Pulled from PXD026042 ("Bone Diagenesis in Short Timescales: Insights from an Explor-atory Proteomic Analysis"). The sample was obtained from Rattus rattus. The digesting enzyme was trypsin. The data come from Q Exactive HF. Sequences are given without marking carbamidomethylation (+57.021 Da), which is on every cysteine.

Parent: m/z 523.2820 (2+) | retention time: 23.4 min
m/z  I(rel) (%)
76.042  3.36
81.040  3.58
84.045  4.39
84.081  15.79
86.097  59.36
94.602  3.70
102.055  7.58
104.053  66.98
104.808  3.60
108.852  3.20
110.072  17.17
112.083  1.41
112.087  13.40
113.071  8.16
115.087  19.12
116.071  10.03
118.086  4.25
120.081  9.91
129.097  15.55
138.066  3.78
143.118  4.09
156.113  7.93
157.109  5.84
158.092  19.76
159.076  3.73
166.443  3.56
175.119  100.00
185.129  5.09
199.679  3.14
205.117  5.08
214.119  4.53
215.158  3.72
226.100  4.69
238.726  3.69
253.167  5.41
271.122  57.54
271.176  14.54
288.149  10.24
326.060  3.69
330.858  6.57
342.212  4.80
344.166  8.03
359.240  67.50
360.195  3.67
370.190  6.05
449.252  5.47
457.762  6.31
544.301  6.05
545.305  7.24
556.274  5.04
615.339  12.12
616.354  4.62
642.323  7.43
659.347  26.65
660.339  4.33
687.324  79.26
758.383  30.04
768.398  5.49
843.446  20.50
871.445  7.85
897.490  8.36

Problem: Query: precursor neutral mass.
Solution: 1044.549 Da. Working: subtract the proton mass 1.00728 from the m/z, then multiply by 2.

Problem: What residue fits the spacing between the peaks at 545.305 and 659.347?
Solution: Gap of 114.042 observed, consistent with residue mass 114.043 for asparagine (N).

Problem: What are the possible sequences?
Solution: MRVNADALR
How sure: 98%
Runners-up: -

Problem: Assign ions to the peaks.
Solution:
y1+	175.119
y3+	359.240
y5+	545.305
y6+	659.347
y8++	457.762
b2+	288.149
b6+	687.324
b6++	344.166
b8+	871.445
y1-H2O+	157.109
y1-NH3+	158.092
y2-NH3+	271.176
y3-NH3+	342.212
y6-NH3+	642.323
y8-NH3+	897.490
y8-NH3++	449.252
b2-NH3+	271.122
b3-NH3+	370.190
a8+	843.446
int(AL)	185.129
int(VN)	214.119
immonium L/I	86.097
immonium M	104.053
immonium R-NH3	112.087

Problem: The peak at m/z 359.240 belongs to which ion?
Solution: At m/z 359.240: y3+, corresponding to the last 3 residues (ALR), charge 1+.